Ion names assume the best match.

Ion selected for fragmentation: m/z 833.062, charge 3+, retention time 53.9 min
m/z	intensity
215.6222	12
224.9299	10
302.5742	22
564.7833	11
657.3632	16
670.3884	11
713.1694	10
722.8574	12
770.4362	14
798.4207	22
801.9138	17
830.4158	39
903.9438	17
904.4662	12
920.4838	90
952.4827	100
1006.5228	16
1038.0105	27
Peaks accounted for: 952.4827 [y19++], 920.4838 [y19-CH4SO++], 830.4158 [y17++], 1038.0105 [y21++], 798.4207 [y17-CH4SO++], 903.9438 [y18++], 801.9138 [y16++], 657.3632 [y7+], 770.4362 [y8+], 564.7833 [y12++]
Peptide candidates: {"TSSM[+15.9949]GNPFGNFGRPGM[+15.9949]GIGAPGISR": 0.90}
Modified residues: oxidation on M4 and oxidation on M16
Formula: C105H165N33O34S2
Theoretical neutral mass: 2496.1638 Da
Share of listed intensity explained: 77%
Cleavages seen: 8 of 24
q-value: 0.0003
Protein match: MIF4G domain-containing protein (ASPBRDRAFT_195873, A0A1L9UJ41)
Location: 995-1019

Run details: The sample was sourced from Aspergillus brasiliensis CBS 101740. Sample details: strain: CBS 101740; material: conidia; treatment: untreated control; dose: 0 J/cm2. Peptides were generated by digestion with trypsin. Measurements were performed with Q Exactive HF as the instrument.